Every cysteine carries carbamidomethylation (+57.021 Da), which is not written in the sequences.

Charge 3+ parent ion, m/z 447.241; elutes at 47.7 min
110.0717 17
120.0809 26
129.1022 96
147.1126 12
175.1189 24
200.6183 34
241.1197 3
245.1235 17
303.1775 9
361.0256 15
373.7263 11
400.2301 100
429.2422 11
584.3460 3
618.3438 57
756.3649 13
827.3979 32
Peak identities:
175.12  y1
200.62  y4(2+)
303.18  y3
400.23  y4
584.35  y6
756.36  b7
827.40  b8
Ranked matches:
#1 LRDGQGEALPAGR 90%
PTMs: none; Formula: C55H94N20O19; Calculated monoisotopic mass: 1338.7004 Da; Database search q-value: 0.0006; Measured neutral mass: 1338.701 Da; Residues whose order the peaks leave open: L1-E7, A11-G12

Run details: The sample is from Pseudomonas putida KT2440. Experimental condition: strain: PaW85 (KT2440 isogenic); material: whole cells; genotype: truA deletion; medium: M9 glucose + casamino acids; time: mid-log phase. Proteins were digested with trypsin. Measured on LTQ Orbitrap XL.